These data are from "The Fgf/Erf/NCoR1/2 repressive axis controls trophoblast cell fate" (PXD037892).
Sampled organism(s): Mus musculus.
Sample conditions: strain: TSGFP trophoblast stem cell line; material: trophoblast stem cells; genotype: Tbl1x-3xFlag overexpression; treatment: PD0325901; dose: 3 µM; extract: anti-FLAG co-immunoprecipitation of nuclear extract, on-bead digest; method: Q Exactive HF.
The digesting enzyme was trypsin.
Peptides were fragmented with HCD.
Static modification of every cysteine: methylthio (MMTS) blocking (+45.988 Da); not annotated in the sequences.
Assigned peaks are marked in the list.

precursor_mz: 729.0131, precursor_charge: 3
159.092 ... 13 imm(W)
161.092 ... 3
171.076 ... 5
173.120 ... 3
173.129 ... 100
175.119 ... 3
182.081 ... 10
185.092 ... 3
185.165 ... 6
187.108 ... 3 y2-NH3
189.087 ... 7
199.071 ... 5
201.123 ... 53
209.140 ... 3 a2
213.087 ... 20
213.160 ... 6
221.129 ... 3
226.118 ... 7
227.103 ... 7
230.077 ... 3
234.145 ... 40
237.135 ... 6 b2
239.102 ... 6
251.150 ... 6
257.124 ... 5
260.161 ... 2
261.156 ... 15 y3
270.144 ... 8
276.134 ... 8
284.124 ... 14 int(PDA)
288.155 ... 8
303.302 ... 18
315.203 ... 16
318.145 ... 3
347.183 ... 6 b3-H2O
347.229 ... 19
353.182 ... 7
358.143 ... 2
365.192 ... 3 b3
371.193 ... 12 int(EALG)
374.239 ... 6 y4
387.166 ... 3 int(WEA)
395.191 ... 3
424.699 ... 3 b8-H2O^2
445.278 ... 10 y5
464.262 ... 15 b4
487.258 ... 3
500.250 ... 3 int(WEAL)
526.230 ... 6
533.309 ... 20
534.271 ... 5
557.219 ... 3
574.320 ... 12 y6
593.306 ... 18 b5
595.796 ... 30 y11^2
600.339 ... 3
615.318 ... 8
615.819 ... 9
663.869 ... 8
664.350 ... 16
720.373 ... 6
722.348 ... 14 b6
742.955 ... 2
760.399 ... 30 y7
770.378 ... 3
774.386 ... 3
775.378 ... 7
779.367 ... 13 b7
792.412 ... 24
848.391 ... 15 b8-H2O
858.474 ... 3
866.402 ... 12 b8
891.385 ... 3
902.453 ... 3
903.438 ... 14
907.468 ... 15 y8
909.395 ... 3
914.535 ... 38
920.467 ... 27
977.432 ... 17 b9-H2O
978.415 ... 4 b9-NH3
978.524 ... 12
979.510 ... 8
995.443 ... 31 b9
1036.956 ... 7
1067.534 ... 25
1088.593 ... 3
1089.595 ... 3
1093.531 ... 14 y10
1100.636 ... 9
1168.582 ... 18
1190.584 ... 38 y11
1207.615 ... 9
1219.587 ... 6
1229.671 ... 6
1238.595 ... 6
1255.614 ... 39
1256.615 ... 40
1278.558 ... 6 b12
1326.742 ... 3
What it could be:
1) HVQVEEGSEPDAFWEALGGK (prob. 99%)
Mods: none
Formula: C97H141N25O33
Calculated mass: 2184.0124 Da
Matched intensity: 32%
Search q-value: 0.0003
From protein: Gelsolin (Gsn, P13020)
Position in protein: 627-646